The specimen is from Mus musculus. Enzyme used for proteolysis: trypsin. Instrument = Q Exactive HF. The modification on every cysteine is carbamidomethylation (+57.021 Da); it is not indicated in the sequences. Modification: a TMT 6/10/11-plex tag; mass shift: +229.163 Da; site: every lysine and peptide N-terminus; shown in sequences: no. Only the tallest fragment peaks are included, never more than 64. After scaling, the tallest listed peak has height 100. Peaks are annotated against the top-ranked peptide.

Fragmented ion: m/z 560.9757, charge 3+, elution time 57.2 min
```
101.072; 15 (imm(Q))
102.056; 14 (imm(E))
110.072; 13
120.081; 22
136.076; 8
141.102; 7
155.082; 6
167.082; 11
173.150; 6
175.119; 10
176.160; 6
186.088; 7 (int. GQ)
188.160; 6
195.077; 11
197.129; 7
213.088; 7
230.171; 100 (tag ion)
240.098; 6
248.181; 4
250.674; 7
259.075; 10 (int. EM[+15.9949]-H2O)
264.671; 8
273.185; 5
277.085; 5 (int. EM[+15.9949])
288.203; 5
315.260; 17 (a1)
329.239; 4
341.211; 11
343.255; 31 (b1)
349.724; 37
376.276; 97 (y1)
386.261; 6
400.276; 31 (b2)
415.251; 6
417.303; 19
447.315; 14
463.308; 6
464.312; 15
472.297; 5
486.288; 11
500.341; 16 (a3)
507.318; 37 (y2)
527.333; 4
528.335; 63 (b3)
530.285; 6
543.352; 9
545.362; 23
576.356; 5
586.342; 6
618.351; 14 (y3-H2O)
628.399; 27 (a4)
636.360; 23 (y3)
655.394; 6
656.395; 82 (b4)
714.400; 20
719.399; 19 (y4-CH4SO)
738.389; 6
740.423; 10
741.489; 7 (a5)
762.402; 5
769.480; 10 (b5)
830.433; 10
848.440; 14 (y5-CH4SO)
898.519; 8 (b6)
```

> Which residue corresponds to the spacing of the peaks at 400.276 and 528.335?
The separation is 128.059, consistent with glutamine (Q) at residue mass 128.059.

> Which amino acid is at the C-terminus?
Lysine [K].

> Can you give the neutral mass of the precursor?
The neutral mass is 1679.905 Da, from (m/z − 1.00728) × 3.

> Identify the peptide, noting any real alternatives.
- IGQQIEM[+15.9949]EMK	0.99

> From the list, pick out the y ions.
y1, y2 and y3.